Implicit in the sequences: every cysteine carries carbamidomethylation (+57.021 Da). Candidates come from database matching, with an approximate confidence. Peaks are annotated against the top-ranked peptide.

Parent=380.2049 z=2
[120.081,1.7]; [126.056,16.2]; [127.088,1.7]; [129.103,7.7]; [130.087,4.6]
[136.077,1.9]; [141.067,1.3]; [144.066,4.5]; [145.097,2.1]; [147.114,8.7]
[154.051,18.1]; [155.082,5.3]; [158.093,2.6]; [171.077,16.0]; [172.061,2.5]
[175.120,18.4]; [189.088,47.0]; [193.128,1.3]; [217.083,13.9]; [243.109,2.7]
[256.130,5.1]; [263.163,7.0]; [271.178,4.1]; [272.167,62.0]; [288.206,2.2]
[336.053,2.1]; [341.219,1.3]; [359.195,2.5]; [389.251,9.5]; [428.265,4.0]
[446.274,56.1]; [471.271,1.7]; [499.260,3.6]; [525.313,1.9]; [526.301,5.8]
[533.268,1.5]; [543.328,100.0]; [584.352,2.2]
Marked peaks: 175.120 (y(1)) | 288.206 (y(2)) | 389.251 (y(3)) | 446.274 (y(4)) | 543.328 (y(5)) | 272.167 (y(5)^2) | 217.083 (b(2)) | 158.093 (y(1)-NH3) | 271.178 (y(2)-NH3) | 428.265 (y(4)-H2O) | 525.313 (y(5)-H2O) | 526.301 (y(5)-NH3) | 263.163 (y(5)-H2O^2) | 189.088 (a(2)) | 127.088 (int. PG-CO) | 155.082 (int. PG) | 256.130 (int. PGT)
Leading candidate: SEPGTIR
Assignment confidence: confident, 99%
Molecular formula: C31H54N10O12; Monoisotopic mass: 758.3923 Da; Explained intensity: 77%; Bond coverage: 5 of 6; Residues the ladder does not order: S1-E2

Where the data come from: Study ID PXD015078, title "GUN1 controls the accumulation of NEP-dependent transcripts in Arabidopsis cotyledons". Sample from Arabidopsis thaliana. Sample details: strain: Col-0; genotype: wild type; material: seedlings (cotyledons); treatment: none (no lincomycin); time: 6 days after sowing; extract: soluble protein fraction. Proteins were cut into peptides with trypsin. Instrument used: Q Exactive.